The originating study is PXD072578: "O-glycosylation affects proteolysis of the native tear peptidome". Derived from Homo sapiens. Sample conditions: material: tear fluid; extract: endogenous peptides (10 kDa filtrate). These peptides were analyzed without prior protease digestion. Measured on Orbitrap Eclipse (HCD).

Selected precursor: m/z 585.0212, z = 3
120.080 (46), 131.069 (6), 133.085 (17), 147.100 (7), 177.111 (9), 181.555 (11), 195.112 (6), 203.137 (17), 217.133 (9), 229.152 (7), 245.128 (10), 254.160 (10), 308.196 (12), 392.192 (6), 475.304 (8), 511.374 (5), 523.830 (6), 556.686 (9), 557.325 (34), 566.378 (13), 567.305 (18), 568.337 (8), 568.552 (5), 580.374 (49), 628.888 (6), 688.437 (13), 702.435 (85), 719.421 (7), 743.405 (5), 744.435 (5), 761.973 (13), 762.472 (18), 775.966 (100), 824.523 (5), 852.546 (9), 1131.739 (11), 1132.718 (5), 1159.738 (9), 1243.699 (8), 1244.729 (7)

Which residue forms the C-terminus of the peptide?
Alanine [A].

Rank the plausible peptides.
RILKPPFPPIPFFLA 0.99

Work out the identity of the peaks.
y2 at 203.137 | b4 at 511.374 | b7 at 852.546 | b8++ at 475.304 | b9++ at 523.830 | b10 at 1159.738 | b10++ at 580.374 | b12++ at 702.435 | b13++ at 775.966 | a10 at 1131.739 | int(PP) at 195.112 | int(PF-CO) at 217.133 | int(PF) at 245.128 | int(PPI) at 308.196 | Imm-F at 120.080